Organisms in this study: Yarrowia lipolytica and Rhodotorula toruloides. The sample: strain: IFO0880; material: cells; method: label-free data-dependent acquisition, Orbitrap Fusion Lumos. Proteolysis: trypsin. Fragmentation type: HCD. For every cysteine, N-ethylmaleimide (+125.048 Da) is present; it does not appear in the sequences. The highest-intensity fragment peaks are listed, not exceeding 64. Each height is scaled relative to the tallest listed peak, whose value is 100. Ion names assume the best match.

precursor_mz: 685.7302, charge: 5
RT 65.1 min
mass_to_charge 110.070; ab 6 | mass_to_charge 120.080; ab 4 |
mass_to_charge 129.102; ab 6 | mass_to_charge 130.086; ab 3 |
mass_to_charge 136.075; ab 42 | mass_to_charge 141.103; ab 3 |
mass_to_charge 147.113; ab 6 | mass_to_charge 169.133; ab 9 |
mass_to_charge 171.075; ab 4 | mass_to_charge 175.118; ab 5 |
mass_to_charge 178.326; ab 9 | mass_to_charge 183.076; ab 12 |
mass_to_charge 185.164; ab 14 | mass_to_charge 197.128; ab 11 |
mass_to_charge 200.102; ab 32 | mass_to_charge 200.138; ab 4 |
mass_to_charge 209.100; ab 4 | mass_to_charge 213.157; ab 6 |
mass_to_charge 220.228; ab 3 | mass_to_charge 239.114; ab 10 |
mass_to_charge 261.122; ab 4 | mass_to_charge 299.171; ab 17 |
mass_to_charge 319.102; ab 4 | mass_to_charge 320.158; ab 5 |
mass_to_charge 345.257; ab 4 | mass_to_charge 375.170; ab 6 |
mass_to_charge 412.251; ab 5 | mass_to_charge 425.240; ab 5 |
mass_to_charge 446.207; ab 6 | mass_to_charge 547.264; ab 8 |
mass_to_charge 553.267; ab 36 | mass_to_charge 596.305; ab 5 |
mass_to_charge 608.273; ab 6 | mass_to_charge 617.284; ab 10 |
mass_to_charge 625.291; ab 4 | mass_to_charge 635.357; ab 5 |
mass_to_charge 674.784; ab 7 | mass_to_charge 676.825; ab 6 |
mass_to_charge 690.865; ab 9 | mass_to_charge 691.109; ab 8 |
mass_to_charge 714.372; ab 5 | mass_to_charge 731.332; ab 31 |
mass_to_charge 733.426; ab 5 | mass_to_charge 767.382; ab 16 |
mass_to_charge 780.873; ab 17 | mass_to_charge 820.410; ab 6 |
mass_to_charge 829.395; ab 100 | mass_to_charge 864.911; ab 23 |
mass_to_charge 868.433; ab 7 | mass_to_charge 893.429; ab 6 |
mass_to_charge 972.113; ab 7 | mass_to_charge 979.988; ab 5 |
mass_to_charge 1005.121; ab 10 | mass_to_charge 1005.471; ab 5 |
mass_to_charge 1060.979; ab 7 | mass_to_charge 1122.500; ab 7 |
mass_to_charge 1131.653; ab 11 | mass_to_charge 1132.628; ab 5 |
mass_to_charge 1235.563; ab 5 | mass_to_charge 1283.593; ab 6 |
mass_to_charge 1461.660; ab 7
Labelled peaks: 110.070 -> imm(H); 129.102 -> y1-H2O; 130.086 -> y1-NH3; 136.075 -> imm(Y); 147.113 -> y1; 169.133 -> internal-PV-CO; 183.076 -> b2-NH3; 185.164 -> internal-VI-CO; 197.128 -> internal-PV; 200.102 -> b2; 213.157 -> internal-VI; 239.114 -> internal-HT; 299.171 -> b3; 375.170 -> y2; 412.251 -> b4; 425.240 -> internal-PVLD; 446.207 -> y3; 553.267 -> y13+++; 596.305 -> b11++; 608.273 -> y9-H2O++; 617.284 -> y9++; 674.784 -> y10++; 731.332 -> y11++; 767.382 -> y6; 780.873 -> y12++; 829.395 -> y13++; 864.911 -> y14++; 868.433 -> y7; 972.113 -> y25+++; 1005.121 -> y26+++; 1060.979 -> y18++; 1461.660 -> y11
Suggested sequence: AQVIVM[+15.9949]NHPGQIGN[+0.9840]GYAPVLDCHTAHIACK (0.55); AQVIVMNHP[+15.9949]GQIGN[+0.9840]GYAPVLDCHTAHIACK (0.25); AQVIVMNH[+15.9949]PGQIGN[+0.9840]GYAPVLDCHTAHIACK (0.15)
Too few site-determining ions to place the modification firmly.
Precursor neutral mass: 3423.615 Da